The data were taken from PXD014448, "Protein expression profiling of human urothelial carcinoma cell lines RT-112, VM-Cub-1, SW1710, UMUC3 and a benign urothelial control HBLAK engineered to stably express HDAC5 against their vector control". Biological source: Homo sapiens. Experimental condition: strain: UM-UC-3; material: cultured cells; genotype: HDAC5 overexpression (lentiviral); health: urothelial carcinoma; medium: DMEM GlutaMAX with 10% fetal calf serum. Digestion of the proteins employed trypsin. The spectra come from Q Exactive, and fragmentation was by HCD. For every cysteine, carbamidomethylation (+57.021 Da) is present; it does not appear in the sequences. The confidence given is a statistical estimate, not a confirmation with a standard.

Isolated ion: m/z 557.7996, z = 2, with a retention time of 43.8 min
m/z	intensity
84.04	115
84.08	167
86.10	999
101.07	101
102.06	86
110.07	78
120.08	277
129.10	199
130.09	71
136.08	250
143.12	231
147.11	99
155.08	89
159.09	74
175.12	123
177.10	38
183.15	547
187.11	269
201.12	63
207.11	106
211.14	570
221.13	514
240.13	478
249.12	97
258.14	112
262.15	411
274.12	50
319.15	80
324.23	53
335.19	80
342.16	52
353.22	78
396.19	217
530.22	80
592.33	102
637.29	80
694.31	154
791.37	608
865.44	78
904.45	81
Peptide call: LPLPGPYDSR
Confidence: 99%
Elemental formula: C51H79N13O15
Monoisotopic mass: 1113.5819 Da
Precursor error: +2.5 ppm
Intensity explained: 55%
Protein match: Histone deacetylase 5 (HDAC5, Q9UQL6)
Position in protein: 240-249
Species: Homo sapiens
Precursor neutral mass: 1113.585 Da
Order taken from the database: L1-P2, P6-D8
What each peak is:
84.04	115	unknown
84.08	167	unknown
86.10	999	imm. L/I
101.07	101	unknown
102.06	86	unknown
110.07	78	unknown
120.08	277	unknown
129.10	199	unknown
130.09	71	unknown
136.08	250	imm. Y
143.12	231	unknown
147.11	99	unknown
155.08	89	internal-PG
159.09	74	unknown
175.12	123	y1
177.10	38	unknown
183.15	547	a2
187.11	269	unknown
201.12	63	unknown
207.11	106	unknown
211.14	570	b2
221.13	514	unknown
240.13	478	unknown
249.12	97	unknown
258.14	112	unknown
262.15	411	y2
274.12	50	unknown
319.15	80	y5^2+
324.23	53	b3
335.19	80	unknown
342.16	52	unknown
353.22	78	unknown
396.19	217	y7^2+
530.22	80	internal-PGPYD
592.33	102	unknown
637.29	80	y5
694.31	154	y6
791.37	608	y7
865.44	78	unknown
904.45	81	y8